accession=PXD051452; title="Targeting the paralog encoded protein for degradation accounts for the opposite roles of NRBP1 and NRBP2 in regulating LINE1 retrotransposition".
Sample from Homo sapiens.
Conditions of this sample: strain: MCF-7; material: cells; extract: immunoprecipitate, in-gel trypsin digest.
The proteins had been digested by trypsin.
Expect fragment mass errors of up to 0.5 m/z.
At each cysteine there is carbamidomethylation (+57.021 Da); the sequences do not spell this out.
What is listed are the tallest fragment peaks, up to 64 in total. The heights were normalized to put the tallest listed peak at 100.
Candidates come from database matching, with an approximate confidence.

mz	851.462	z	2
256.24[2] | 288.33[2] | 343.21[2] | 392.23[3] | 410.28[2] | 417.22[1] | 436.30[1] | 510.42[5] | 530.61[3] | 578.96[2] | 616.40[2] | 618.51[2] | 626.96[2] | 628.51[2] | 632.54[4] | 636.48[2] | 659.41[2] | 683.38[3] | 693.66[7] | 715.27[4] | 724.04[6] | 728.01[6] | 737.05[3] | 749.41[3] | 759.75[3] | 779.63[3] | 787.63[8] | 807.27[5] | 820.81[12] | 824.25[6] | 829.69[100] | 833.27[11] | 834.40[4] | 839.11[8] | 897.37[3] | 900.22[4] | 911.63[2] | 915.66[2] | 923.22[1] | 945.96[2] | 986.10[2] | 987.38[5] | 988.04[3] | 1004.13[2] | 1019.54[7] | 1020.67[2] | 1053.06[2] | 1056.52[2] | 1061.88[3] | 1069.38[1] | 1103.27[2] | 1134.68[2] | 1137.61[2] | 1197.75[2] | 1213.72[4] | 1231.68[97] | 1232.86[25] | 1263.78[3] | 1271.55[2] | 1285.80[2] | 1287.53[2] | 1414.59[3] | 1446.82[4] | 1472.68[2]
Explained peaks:
ion	m/z
y2 +LR	288.33
y3 +E	417.22
y5 +EL	659.41
y6 +Q	787.63
y8 +SI	987.38
y10 +PF	1231.68
y12 +SK	1446.82
y12(2+)	724.04
b2 +[+26.0157]-TQ	256.24
b6	715.27
b12	1414.59
y10-H2O	1213.72
b8-H2O	897.37
y10 iso1	1232.86
ID: [+26.0157]-TQSKPFSIQELELR (confidence 0.85) or anything else (confidence 0.15)
Modified residues: an acetaldehyde adduct on the N-terminus
Monoisotopic mass: 1700.9097 Da
Share of listed intensity explained: 39%
Bonds covered: 7 of 13
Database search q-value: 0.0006
From protein: Nuclear receptor corepressor 2 (NCOR2, Q9Y618)
Protein positions: 2023-2036
Taxon: Homo sapiens
Neutral mass: 1700.909 Da